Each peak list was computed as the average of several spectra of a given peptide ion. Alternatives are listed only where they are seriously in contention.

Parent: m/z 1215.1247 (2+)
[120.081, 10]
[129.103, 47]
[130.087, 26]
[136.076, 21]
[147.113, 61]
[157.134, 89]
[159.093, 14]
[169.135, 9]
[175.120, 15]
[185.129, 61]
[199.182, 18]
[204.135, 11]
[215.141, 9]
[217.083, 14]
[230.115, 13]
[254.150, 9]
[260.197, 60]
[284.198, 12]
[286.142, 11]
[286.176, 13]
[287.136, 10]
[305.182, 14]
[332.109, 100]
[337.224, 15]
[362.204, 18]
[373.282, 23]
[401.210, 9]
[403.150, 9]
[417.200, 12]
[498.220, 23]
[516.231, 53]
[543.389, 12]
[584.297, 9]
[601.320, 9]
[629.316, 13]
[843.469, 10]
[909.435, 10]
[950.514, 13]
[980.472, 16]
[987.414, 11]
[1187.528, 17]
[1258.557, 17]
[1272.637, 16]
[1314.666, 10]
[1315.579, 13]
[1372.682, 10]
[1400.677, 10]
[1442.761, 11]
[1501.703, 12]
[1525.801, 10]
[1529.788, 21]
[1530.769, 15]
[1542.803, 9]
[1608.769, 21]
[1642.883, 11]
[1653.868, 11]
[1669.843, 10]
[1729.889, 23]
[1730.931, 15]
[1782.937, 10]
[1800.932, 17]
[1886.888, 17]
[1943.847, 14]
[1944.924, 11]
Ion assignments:
129.103  y1-H2O
130.087  y1-NH3
136.076  Y immonium
147.113  y1
157.134  a2
185.129  b2
215.141  int IT
217.083  int TD
260.197  y2
284.198  int GII
286.142  int DGI
286.176  b3
332.109  int TDD
373.282  y3
401.210  b4
498.220  b5-H2O
516.231  b5
543.389  y5
601.320  a6
629.316  b6
1272.637  y11
1372.682  b14
1442.761  y13
1529.788  y14
1530.769  y14 isotope
1608.769  b16
1642.883  y15
1729.889  y16
1782.937  y17-H2O
1800.932  y17
1886.888  b18
1943.847  b19
Proposed sequence: AITDDIASLSAVSQVDYDGIILK + a sodium ion in place of a proton (+21.982 Da) (site open)
Certainty: 0.99
Not ruled out: nothing close
Protein: Protein HemX (hemX, P09127)
Residues: 183-205
Organism: Escherichia coli

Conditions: The sample comes from Escherichia coli. Fragmentation by HCD.